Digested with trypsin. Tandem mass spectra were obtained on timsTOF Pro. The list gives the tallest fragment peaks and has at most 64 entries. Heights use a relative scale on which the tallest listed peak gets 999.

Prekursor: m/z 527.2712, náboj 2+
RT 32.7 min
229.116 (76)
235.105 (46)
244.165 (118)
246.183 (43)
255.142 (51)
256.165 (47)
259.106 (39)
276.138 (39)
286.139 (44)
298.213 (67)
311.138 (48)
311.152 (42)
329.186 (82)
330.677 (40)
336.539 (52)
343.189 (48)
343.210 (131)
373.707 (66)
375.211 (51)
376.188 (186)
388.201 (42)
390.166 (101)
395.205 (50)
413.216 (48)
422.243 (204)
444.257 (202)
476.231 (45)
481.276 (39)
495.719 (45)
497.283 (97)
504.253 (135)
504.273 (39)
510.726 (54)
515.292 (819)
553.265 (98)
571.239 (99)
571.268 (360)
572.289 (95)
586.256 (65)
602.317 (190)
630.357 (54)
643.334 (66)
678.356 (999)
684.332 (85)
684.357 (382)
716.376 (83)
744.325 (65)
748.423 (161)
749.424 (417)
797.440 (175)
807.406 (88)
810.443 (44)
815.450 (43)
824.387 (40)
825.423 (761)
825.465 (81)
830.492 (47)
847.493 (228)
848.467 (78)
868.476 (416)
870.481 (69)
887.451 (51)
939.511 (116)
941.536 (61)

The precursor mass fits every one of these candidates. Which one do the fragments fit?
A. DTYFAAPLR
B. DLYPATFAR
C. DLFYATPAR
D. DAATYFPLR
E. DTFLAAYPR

C
How many b and y ions does each candidate match? 0 for A, 3 for B, 8 for C, 0 for D and 0 for E.

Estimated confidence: 0.99
Peak identities:
229.12 → b2+
330.68 → y6-H2O++
343.21 → y3+
376.19 → b3+
413.22 → y7++
444.26 → y4+
497.28 → y5-H2O+
515.29 → y5+
678.36 → y6+
807.41 → y7-H2O+
825.42 → y7+